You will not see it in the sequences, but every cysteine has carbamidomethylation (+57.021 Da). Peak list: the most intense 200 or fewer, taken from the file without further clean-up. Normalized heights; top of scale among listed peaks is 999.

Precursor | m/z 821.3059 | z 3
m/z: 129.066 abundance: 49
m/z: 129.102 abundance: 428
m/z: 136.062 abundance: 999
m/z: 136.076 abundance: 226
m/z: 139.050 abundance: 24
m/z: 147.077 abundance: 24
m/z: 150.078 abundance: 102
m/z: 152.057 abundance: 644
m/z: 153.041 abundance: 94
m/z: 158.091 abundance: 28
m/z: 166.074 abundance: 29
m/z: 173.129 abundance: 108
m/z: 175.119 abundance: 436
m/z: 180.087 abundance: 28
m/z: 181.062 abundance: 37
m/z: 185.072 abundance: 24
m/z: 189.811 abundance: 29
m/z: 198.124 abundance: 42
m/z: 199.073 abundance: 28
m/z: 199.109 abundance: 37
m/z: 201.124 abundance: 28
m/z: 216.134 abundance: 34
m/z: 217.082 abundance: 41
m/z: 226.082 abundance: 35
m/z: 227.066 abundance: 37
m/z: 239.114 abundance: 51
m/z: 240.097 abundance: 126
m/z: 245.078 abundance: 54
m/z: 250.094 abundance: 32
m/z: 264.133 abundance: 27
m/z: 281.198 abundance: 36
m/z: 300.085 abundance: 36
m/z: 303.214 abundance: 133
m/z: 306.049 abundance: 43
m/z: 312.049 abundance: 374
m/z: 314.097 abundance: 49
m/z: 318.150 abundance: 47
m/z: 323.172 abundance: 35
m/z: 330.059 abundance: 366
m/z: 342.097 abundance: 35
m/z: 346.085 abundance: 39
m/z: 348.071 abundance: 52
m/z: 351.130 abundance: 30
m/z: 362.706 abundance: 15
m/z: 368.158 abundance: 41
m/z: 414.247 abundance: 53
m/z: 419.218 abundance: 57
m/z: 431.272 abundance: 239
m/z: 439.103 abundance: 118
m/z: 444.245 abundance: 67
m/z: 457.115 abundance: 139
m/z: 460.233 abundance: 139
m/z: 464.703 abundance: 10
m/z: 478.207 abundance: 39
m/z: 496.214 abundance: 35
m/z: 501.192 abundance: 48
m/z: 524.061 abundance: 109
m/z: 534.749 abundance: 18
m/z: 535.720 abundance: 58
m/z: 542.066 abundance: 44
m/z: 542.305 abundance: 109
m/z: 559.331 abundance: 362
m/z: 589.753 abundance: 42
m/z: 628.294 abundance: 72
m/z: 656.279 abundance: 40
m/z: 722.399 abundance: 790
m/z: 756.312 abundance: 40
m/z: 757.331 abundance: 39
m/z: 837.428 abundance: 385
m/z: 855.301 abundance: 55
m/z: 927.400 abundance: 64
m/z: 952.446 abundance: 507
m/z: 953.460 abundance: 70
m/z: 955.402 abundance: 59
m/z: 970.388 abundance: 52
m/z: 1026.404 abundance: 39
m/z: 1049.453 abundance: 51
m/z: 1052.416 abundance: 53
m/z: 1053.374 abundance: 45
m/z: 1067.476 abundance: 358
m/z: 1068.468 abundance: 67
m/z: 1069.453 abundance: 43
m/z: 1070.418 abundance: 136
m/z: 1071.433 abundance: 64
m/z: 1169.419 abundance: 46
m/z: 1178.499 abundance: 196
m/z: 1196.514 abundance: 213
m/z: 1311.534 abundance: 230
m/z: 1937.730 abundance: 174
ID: KSLDS(ph)DES(ph)EDEDDDYQQKR
Reliability: secure, 99%
Not ruled out: -
Modified residues: phosphorylation on S5 and phosphorylation on S8; Chemical formula: C91H142N26O50P2; Monoisotopic mass: 2460.8843 Da; Error: +4.7 ppm; Share of listed intensity explained: 48%; Bond coverage: 13 of 18; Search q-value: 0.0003; Protein match: 28 kDa heat- and acid-stable phosphoprotein (Pdap1, Q3UHX2); Position in protein: 56-74; Taxon: Mus musculus; Precursor neutral mass: 2460.896 Da; Order not shown by the fragments: K1-S2, L3-D4, S5-E7, S8-E9
Fragment annotation: 175.119 [y1] | 303.214 [y2] | 431.272 [y3] | 559.331 [y4] | 722.399 [y5] | 837.428 [y6] | 419.218 [y6 2+] | 952.446 [y7] | 1067.476 [y8] | 1196.514 [y9] | 1311.534 [y10] | 656.279 [y10 2+] | 216.134 [b2] | 444.245 [b4] | 855.301 [b7] | 158.091 [y1-NH3] | 414.247 [y3-NH3] | 542.305 [y4-NH3] | 1049.453 [y8-H2O] | 1178.499 [y9-H2O] | 589.753 [y9-H2O 2+] | 198.124 [b2-H2O] | 199.109 [b2-NH3] | 628.294 [b6-H3PO4] | 757.331 [b7-H3PO4] | 1053.374 [b9-H3PO4] | 173.129 [internal SL-CO] | 201.124 [internal SL] | 217.082 [internal DE-CO] | 227.066 [internal DE-H2O] | 245.078 [internal DE] | 346.085 [internal DDD] | 136.076 [imm(Y)]

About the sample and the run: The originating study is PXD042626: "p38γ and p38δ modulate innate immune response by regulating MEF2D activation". Sample species: Mus musculus. The study asks which substrates the alternative p38 kinases p38γ and p38δ phosphorylate in LPS-stimulated macrophages, using mice expressing kinase-inactive p38γ and lacking p38δ (KIKO), double knockout mice and wild type. Peritoneal macrophages, unstimulated or LPS-stimulated, were compared by phosphoproteomics in triplicate. The digesting enzyme was trypsin. Mass spectrometer: Q Exactive HF.